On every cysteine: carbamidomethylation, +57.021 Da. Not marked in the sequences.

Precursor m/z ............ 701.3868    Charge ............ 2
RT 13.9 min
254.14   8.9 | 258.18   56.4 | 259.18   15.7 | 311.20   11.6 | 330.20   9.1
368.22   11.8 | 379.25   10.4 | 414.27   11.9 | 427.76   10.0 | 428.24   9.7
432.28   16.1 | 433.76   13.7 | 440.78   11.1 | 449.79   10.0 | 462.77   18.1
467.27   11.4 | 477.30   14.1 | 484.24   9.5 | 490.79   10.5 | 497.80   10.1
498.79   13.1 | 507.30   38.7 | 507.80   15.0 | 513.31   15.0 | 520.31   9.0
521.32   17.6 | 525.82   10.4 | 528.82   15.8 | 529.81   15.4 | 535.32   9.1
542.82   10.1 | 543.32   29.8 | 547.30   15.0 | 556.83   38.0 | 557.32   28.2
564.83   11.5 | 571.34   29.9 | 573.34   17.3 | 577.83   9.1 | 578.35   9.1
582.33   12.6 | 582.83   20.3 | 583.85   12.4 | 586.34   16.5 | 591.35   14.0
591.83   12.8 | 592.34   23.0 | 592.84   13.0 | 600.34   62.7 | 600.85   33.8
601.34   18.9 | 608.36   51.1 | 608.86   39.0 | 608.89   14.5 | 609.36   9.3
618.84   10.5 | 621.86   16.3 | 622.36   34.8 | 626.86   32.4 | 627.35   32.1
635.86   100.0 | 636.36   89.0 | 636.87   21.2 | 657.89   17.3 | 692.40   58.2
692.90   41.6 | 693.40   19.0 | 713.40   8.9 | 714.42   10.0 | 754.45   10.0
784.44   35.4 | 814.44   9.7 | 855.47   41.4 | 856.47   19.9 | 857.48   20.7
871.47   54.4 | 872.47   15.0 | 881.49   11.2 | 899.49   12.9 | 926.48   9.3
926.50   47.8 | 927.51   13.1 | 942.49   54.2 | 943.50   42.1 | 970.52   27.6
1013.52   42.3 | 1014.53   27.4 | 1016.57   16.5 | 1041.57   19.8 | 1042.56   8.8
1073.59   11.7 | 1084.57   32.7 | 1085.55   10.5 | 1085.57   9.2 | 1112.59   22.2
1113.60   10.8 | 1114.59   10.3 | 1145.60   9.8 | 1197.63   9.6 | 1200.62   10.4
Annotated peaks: y5 = 432.28, y11 = 1016.57, y12 = 1073.59, y14++ = 608.36, b3 = 258.18, b7 = 571.34, b10 = 899.49, b11 = 970.52, b12 = 1041.57, b13 = 1112.59, b13++ = 556.83, b14++ = 600.34, b15++ = 635.86, y5-H2O = 414.27, b4-H2O = 311.20, b5-H2O = 368.22, b10-H2O = 881.49, a7 = 543.32, prec-H2O++ = 692.40, b12 M+1 = 1042.56, b13 M+1 = 1113.60
Candidate: SVAAGGKKAEAAASAL
Reliability: almost certain
PTMs: none
Mass error: -2.3 ppm
Explained intensity: 29%
Bonds covered: 11 of 15
From protein: Charged multivesicular body protein 2a (CHMP2A, O43633)
Taxon: Homo sapiens
Observed mass: 1400.759 Da

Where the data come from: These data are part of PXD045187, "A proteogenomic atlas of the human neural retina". Origin (species): Homo sapiens. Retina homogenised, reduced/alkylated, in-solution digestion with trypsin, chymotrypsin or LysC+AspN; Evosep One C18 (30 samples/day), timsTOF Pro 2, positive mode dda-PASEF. Recorded for this sample: material: neural retina; clinical group: healthy (no visual impairment). The digesting enzyme was chymotrypsin. Analysis was carried out on timsTOF Pro 2. Expect fragment mass errors of up to 0.5 m/z.